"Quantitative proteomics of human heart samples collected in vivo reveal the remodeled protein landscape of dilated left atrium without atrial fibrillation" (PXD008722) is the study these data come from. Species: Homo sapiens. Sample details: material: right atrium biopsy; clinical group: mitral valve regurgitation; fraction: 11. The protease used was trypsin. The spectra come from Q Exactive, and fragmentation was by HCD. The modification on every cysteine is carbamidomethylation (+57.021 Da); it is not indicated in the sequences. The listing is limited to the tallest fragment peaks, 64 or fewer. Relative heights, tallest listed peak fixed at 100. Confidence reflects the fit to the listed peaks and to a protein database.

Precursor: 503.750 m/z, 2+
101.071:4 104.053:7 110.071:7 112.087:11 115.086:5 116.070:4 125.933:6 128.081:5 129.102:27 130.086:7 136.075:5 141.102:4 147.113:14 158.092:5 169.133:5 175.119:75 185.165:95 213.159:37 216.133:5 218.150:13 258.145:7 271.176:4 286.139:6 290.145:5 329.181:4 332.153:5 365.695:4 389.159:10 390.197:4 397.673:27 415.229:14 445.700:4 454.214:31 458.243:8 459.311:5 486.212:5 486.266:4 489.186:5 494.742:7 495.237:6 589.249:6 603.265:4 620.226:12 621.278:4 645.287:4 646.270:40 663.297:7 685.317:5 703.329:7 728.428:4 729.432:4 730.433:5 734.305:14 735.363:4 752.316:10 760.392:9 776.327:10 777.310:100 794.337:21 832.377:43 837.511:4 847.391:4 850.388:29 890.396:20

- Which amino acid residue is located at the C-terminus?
  It is arginine (R).

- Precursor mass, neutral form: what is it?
  Mass (neutral) 1005.485 Da, computed as (m/z − 1.00728) × 2.

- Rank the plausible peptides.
  VIMGCRDR
Confidence in the match: 95%
Close rivals: none

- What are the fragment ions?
  175.119 [y1]; 290.145 [y2]; 663.297 [y5]; 332.153 [y5^2]; 794.337 [y6]; 397.673 [y6^2]; 454.214 [y7^2]; 213.159 [b2]; 832.377 [b7]; 158.092 [y1-17]; 589.249 [y4-17]; 645.287 [y5-18]; 646.270 [y5-17]; 776.327 [y6-18]; 777.310 [y6-17]; 389.159 [y6-17^2]; 890.396 [y7-17]; 445.700 [y7-17^2]; 185.165 [a2]; 494.742 [parent-18^2]; 495.237 [parent-17^2]; 489.186 [internal GCRD]; 104.053 [imm M]; 112.087 [imm R-17]